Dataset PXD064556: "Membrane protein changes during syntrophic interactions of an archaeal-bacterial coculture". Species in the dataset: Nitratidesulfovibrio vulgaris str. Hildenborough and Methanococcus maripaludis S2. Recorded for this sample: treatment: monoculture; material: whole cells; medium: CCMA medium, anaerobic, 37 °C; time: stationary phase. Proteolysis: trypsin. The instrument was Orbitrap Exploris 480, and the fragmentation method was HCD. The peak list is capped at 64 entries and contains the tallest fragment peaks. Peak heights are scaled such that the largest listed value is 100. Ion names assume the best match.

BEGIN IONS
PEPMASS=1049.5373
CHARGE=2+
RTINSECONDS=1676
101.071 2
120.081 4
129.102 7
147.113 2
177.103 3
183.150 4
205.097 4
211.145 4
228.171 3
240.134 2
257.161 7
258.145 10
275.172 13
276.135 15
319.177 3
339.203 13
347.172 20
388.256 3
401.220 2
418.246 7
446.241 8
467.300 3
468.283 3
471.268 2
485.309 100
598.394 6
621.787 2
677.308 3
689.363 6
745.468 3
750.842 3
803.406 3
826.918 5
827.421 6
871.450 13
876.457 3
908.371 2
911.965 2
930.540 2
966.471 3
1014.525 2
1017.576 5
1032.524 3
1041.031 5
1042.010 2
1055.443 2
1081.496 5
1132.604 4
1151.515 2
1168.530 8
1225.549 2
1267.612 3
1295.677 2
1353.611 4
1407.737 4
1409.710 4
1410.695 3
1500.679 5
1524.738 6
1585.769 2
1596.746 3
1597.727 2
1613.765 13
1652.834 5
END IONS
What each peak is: y1 +K 147.113, y2 +Q 275.172, y3 +I 388.256, y4 +P 485.309, y5 +I 598.394, y6 +F 745.468, y8 +GQ 930.540, y9 +S 1017.576, y10 +D 1132.604, y11 +Y 1295.677, y12 +N 1409.710, y13 +D 1524.738, y14 +K 1652.834, y14^2 826.918, y15^2 +V 876.457, y16^2 +A 911.965, b2 +GF 205.097, b3 +A 276.135, b4 +A 347.172, b5 +V 446.241, b7 +KD 689.363, b8 +N 803.406, b9 +Y 966.471, b10 +D 1081.496, b11 +S 1168.530, b12 +G 1225.549, b13 +Q 1353.611, b13^2 677.308, b14 +F 1500.679, b14^2 750.842, b15 +I 1613.765, y1-18 129.102, y2-18 257.161, y2-17 258.145, y4-18 467.300, y4-17 468.283, b15-17 1596.746, a2 177.103, a4 319.177, a5 418.246, a15 1585.769, p-17^2 1041.031, internal-IP-28 183.150, internal-IP 211.145, internal-VK 228.171, internal-PIQ 339.203, immonium Q 101.071, immonium F 120.081, y14^2 iso1 827.421
Peptide: GFAAVKDNYDSGQFIPIQK
Certainty: 99%
Also possible: n/a
Modifications: none | Elemental formula: C96H144N24O29 | Mass error: +3.3 ppm | Matched intensity: 88% | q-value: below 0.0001 | Observed mass: 2097.060 Da